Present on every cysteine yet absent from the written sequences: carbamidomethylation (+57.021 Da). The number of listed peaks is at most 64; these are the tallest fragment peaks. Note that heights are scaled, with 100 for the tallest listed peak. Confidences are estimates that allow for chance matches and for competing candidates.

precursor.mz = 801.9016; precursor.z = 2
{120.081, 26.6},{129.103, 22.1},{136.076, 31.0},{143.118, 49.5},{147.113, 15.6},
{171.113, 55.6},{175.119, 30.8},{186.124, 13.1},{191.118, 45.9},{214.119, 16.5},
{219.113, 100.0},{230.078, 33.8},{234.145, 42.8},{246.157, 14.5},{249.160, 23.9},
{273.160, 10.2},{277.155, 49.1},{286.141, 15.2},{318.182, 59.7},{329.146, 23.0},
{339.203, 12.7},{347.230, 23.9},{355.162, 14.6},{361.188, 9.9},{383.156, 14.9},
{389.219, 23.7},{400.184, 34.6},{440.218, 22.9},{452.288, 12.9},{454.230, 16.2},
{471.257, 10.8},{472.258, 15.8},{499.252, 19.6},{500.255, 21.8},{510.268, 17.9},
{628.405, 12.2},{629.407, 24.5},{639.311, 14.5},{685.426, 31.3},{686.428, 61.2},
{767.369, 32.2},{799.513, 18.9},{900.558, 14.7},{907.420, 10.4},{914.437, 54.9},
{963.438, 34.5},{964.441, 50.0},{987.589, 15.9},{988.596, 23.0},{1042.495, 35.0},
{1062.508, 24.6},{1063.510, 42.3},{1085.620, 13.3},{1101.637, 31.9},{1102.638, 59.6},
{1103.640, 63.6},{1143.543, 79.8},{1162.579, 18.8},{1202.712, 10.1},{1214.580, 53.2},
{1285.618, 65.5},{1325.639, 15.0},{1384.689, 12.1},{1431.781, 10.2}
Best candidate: AFIGATQFQETYAR 35%; or AFIAGTQFQETYAR 35%; or none of these 30%
Neutral mass: 1601.789 Da
Peak identities (best match): 120.081 -> imm. F; 136.076 -> imm. Y; 175.119 -> y1; 191.118 -> a2; 219.113 -> b2; 246.157 -> y2; 318.182 -> internal FIG; 389.219 -> b4; 510.268 -> y4; 639.311 -> y5; 767.369 -> y6; 914.437 -> y7; 1042.495 -> y8; 1143.543 -> y9; 1214.580 -> y10; 1384.689 -> y12

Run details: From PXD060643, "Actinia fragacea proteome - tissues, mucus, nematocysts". Sample species: Actinia fragacea. Conditions of this sample: extract: SDT buffer protein extract, trypsin digest. Proteins were subjected to digestion with trypsin. Instrument: Q Exactive HF, HCD.